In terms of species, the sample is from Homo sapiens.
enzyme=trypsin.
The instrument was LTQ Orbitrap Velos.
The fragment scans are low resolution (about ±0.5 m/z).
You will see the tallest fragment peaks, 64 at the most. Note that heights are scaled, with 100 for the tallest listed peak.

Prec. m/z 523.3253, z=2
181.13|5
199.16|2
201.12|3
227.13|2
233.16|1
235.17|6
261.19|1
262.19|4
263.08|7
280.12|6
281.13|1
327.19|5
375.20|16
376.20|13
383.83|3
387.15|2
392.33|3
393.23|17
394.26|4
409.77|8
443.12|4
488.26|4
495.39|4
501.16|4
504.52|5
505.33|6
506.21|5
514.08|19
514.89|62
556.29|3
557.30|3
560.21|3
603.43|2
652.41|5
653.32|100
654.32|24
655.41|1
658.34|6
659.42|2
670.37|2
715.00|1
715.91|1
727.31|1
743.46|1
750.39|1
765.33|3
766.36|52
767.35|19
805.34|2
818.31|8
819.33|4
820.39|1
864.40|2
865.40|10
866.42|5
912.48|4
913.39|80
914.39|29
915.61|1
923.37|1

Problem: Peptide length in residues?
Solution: 8 residues long.

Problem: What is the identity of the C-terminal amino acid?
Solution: Residue: arginine (R).

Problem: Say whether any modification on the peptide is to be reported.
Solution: Yes. Reportable: a SILAC label on K1 and a heavy SILAC label on R8.

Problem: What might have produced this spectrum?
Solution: K(+4)FLPLFDR(+6)
Assignment confidence: almost certain, 99%

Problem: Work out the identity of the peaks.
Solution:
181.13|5 [y1]
199.16|2 [?]
201.12|3 [?]
227.13|2 [?]
233.16|1 [?]
235.17|6 [?]
261.19|1 [?]
262.19|4 [b2-H2O]
263.08|7 [b2-NH3]
280.12|6 [b2]
281.13|1 [?]
327.19|5 [y5++]
375.20|16 [b3-H2O]
376.20|13 [?]
383.83|3 [y6++]
387.15|2 [?]
392.33|3 [?]
393.23|17 [b3]
394.26|4 [b3 iso1]
409.77|8 [?]
443.12|4 [y3]
488.26|4 [?]
495.39|4 [?]
501.16|4 [?]
504.52|5 [?]
505.33|6 [?]
506.21|5 [?]
514.08|19 [precursor-H2O++]
514.89|62 [?]
556.29|3 [y4]
557.30|3 [?]
560.21|3 [?]
603.43|2 [?]
652.41|5 [?]
653.32|100 [y5]
654.32|24 [y5 iso1]
655.41|1 [?]
658.34|6 [?]
659.42|2 [?]
670.37|2 [?]
715.00|1 [?]
715.91|1 [?]
727.31|1 [?]
743.46|1 [?]
750.39|1 [b6]
765.33|3 [?]
766.36|52 [y6]
767.35|19 [y6 iso1]
805.34|2 [?]
818.31|8 [?]
819.33|4 [?]
820.39|1 [?]
864.40|2 [?]
865.40|10 [b7]
866.42|5 [b7 iso1]
912.48|4 [?]
913.39|80 [y7]
914.39|29 [y7 iso1]
915.61|1 [?]
923.37|1 [?]

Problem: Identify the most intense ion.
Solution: At m/z 653.32 the ion is y5, which denotes the last 5 residues (PLFDR), charge 1+.

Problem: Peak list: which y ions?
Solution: y1, y3, y4, y5, y6 and y7.

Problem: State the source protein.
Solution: 10 kDa heat shock protein, mitochondrial (HSPE1, P61604), residues 8 to 15.